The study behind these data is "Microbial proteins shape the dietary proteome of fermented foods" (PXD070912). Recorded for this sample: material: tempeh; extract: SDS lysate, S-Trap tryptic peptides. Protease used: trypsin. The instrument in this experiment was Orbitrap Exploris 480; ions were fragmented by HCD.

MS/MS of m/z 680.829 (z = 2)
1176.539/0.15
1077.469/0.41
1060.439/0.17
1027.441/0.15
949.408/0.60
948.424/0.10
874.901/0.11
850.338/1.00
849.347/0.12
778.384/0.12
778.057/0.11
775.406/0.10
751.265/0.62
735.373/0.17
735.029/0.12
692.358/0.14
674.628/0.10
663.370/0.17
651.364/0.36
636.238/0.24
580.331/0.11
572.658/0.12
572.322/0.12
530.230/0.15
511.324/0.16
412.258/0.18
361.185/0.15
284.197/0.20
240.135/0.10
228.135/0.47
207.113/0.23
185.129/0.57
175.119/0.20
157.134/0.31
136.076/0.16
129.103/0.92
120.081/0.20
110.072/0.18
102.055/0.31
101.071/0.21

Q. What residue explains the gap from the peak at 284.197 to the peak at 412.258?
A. With a residue mass of 128.059, glutamine (Q) matches the gap of 128.061.

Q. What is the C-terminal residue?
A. Arginine, R.

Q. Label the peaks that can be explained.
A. 101.071 immonium Q, 102.055 immonium E, 157.134 a2, 175.119 y1, 185.129 b2, 228.135 int(VQ), 284.197 b3, 361.185 y3, 412.258 b4, 511.324 b5, 530.230 y9-H2O^2+, 636.238 y5, 751.265 y6, 850.338 y7, 949.408 y8, 1060.439 y9-NH3, 1077.469 y9, 1176.539 y10

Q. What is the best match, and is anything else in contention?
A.
* ALVQVVN(deam)C(cam)N(deam)GER - 99%

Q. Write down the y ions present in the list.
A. y1, y3, y5, y6, y7, y8, y9 and y10.

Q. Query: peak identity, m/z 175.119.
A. The ion y1 accounts for m/z 175.119: the last residue (R), charge 1+.

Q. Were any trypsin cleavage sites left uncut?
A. No missed sites.